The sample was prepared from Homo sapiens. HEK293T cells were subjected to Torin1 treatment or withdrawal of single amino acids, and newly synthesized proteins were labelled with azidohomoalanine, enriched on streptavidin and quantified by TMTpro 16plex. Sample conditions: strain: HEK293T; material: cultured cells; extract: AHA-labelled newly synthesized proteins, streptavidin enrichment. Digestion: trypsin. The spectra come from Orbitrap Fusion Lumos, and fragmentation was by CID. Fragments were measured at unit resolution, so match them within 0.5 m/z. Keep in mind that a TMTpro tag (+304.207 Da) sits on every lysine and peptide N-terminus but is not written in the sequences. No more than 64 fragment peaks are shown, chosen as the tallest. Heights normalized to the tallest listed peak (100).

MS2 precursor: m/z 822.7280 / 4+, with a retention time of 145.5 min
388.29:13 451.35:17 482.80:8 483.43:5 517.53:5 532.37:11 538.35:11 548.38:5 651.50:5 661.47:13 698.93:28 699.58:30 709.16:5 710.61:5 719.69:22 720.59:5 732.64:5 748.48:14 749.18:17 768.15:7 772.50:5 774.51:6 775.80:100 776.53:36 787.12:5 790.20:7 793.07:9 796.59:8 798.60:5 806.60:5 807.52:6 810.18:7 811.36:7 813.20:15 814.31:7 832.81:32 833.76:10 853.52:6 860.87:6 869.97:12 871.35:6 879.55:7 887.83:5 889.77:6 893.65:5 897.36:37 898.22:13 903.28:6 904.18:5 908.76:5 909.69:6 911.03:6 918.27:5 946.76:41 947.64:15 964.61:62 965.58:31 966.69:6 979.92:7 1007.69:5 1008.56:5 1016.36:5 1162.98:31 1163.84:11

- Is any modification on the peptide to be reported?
  No, none to report.

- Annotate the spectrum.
  y1+ at 451.35, b2+ at 517.53, y2+ at 538.35, y3+ at 651.50, y7++ at 698.93, b11++ at 719.69, b5+ at 732.64, y8++ at 748.48, b12++ at 775.80, y9++ at 813.20, b13++ at 832.81, b6+ at 879.55, b14++ at 897.36, b15++ at 946.76, y6+ at 964.61, y6+ isotope at 965.58, b7+ at 1007.69, b16++ at 1162.98

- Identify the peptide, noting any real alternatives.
  LVSAGFQTAEELLEVKPSELSK 99%

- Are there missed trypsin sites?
  Missed sites: 0.

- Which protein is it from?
  DNA repair protein RAD51 homolog 3 (RAD51C, O43502), residues 27 to 48.

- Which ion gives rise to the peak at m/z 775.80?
  At m/z 775.80: b12++, corresponding to the first 12 residues (LVSAGFQTAEEL), charge 2+.

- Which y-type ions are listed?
  y1, y2, y3, y6, y7, y8 and y9.